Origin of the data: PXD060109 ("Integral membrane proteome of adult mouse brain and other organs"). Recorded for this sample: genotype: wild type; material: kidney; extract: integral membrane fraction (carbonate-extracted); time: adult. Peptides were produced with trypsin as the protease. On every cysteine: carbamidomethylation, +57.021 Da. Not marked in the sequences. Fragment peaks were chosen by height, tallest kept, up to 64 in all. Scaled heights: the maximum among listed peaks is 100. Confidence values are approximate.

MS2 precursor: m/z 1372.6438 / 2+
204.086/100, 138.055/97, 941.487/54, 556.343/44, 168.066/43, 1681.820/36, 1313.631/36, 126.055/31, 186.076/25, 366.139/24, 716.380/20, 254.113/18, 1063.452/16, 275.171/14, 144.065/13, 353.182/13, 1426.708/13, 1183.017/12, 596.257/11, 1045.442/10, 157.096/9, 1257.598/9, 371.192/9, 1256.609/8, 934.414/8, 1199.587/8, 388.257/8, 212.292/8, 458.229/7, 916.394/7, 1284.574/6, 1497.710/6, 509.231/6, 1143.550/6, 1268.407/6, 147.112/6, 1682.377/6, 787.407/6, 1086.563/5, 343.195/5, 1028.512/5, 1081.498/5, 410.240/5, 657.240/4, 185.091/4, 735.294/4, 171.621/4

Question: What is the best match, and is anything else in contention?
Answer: SPSVSSSSSGAEPSALGGGGGSPGACPALGAK
ID confidence: very strong

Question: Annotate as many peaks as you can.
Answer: 147.112 y1, 275.171 y3, 388.257 y4, 556.343 y6, 716.380 y7, 787.407 y8, 941.487 y10, 1028.512 y11, 1199.587 y14, 1256.609 y15, 1313.631 y16, 1426.708 y17, 1681.820 y20, 185.091 b2, 371.192 b4, 458.229 b5, 934.414 b11, 1063.452 b12, 254.113 b3-H2O, 353.182 b4-H2O, 916.394 b11-H2O, 1045.442 b12-H2O, 157.096 a2, 343.195 a4, 410.240 internal PALGA

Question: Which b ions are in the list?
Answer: b2, b4, b5, b11 and b12.

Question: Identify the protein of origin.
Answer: Reticulon-3 (Rtn3, Q9ES97), residues 10 to 41.

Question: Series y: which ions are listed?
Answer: y1, y3, y4, y6, y7, y8, y10, y11, y14, y15, y16, y17 and y20.